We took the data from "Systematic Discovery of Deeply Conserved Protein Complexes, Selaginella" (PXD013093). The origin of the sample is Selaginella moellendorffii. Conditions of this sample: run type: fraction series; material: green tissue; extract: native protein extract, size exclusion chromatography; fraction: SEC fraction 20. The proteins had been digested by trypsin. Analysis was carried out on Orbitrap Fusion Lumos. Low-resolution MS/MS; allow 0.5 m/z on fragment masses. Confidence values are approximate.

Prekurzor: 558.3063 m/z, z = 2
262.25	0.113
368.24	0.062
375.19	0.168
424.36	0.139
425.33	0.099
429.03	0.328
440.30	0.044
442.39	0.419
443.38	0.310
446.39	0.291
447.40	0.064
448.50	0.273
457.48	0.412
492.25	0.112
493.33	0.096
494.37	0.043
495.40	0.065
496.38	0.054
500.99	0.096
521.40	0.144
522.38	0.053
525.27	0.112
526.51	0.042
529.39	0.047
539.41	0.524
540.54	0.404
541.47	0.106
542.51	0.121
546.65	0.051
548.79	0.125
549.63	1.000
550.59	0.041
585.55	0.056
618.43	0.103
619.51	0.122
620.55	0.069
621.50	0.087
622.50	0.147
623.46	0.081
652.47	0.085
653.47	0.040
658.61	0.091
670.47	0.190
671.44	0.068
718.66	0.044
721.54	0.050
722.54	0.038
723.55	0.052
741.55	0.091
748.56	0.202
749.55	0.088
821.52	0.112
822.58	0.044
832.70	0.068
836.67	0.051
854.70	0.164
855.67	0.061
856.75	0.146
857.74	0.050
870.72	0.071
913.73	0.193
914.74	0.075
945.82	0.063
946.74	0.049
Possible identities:
1. DSGPTVIALSR (confidence 99%)
Formula: C47H82N14O17; Monoisotopic mass: 1114.5982 Da; Explained intensity: 52%; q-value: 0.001; Order taken from the database: P4-T5, V6-I7, S10-R11
Matched peaks: y2 (262.25) | y3 (375.19) | y4 (446.39) | y6 (658.61) | y8 (856.75) | y8^2 (429.03) | y9 (913.73) | y9^2 (457.48) | y10^2 (500.99) | b7 (670.47) | b8 (741.55) | b9 (854.70) | y5-NH3 (542.51) | b5-H2O (440.30) | b6-H2O (539.41) | b7-H2O (652.47) | b8-H2O (723.55) | b9-H2O (836.67) | a6 (529.39) | parent-H2O^2 (549.63) | y4 isotope (447.40) | b7-H2O isotope (653.47) | b7 isotope (671.44) | b9 isotope (855.67) | y8 isotope (857.74) | y9 isotope (914.74)